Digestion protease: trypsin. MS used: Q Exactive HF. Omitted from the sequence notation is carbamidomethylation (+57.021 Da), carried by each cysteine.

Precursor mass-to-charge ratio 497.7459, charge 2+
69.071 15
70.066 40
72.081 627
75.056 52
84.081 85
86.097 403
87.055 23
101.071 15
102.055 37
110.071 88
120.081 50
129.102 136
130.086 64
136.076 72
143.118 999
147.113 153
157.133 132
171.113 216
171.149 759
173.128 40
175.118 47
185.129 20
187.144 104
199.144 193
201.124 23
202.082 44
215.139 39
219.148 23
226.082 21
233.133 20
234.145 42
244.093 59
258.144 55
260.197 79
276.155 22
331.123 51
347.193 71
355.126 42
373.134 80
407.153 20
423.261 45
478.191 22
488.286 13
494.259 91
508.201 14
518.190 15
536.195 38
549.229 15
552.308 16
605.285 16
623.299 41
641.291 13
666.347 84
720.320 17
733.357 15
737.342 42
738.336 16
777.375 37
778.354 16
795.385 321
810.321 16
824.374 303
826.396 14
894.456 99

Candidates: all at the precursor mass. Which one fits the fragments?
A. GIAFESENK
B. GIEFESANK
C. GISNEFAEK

Answer: C

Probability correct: 99%
Fragment annotation: 84.081: imm K-NH3, 86.097: imm L/I, 87.055: imm N, 102.055: imm E, 120.081: imm F, 129.102: y1-H2O, 130.086: y1-NH3, 143.118: a2, 147.113: y1, 171.113: b2, 258.144: b3, 276.155: y2, 331.123: int(SNE), 347.193: y3, 478.191: int(SNEF), 494.259: y4, 605.285: y5-H2O, 623.299: y5, 720.320: y6-NH3, 737.342: y6, 824.374: y7
Probably co-isolated: VVENEYLK/2 at m/z 497.27, with 199.144: b2, 260.197: y2, 423.261: y3, 666.347: y5, 795.385: y6, 894.456: y7